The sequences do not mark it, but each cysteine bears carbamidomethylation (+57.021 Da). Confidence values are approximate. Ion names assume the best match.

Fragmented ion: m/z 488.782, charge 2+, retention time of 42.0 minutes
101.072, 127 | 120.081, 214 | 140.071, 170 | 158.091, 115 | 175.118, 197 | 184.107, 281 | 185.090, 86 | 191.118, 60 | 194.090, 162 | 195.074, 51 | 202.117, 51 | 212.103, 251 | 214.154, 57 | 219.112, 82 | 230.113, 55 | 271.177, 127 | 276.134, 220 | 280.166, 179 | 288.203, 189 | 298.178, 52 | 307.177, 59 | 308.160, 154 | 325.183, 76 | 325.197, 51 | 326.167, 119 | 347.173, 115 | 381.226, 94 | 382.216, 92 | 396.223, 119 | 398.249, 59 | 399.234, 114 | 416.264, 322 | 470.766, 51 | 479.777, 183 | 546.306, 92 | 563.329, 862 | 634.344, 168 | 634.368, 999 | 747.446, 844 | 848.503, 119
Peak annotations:
175.118: y1 +R
288.203: y2 +L
416.264: y3 +Q
563.329: y4 +F
634.368: y5 +A
747.446: y6 +L
848.503: y7 +T
230.113: b2 +QT
158.091: y1-NH3
271.177: y2-NH3
398.249: y3-H2O
399.234: y3-NH3
546.306: y4-NH3
212.103: b2-H2O
325.183: b3-H2O
326.167: b3-NH3
396.223: b4-H2O
101.072: a1
202.117: a2
479.777: precursor-H2O^2+
191.118: internal AF-CO
219.112: internal AF
276.134: internal FQ
347.173: internal AFQ
120.081: Imm-F
Peptide: QTLAFQLR (firm, 99%)
Modified residues: none; Molecular formula: C44H73N13O12; Explained intensity: 77%; Order taken from the database: none

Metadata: The specimen is from Mus musculus. The sample: material: testis; genotype: pAcr-EGFP transgenic; extract: anti-GFP immunoprecipitation. The digesting enzyme was trypsin. The experiment used TripleTOF 5600 as its mass spectrometer.